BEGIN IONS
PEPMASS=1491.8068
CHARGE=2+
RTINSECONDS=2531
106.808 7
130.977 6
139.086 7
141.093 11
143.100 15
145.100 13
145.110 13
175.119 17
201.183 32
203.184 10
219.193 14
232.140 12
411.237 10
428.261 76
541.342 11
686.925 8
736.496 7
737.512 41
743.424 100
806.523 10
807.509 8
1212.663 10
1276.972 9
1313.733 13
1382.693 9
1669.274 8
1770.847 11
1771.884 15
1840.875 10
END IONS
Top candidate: [iTRAQ8plex]-K[iTRAQ8plex]SVC[Carbamidomethyl]EPMQTGITAIDAMIPVGR
How sure: 90%
Modified residues: an iTRAQ 8-plex tag on the N-terminus, an iTRAQ 8-plex tag on K1 and carbamidomethylation on C4 | Calculated mass: 2981.5962 Da | Intensity explained: 58% | Cleavages seen: 7 of 21 | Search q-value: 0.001 | Protein: ATP synthase subunit alpha (atpA, B0JWV1) | Position in protein: 141-162 | Order not shown by the fragments: S2-T9, G10-D15, A16-M17, P19-V20
Peak assignments: 175.119: y1+ +R, 232.140: y2+ +G, 428.261: y4+ +PV, 541.342: y5+ +I, 743.424: y7+ +AM, 1313.733: y13+, 737.512: b1+ +[iTRAQ8plex]-K[iTRAQ8plex], 411.237: y4-NH3+, 806.523: b2-H2O+, 807.509: b2-NH3+

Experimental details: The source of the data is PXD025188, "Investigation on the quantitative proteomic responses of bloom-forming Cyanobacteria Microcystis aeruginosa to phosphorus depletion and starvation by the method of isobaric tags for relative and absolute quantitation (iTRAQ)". Derived from Microcystis aeruginosa. Experimental condition: strain: FACHB-905; material: cells; medium: BG-11 with varied phosphorus; time: 7 days; mixed conditions: phosphorus 5.4 mg/L (2 replicates), 0.054 mg/L (3 replicates), 0 mg/L (3 replicates); fraction: SCX fraction 10. The protease used was trypsin. Instrument used: Q Exactive HF. Fragmentation used: HCD.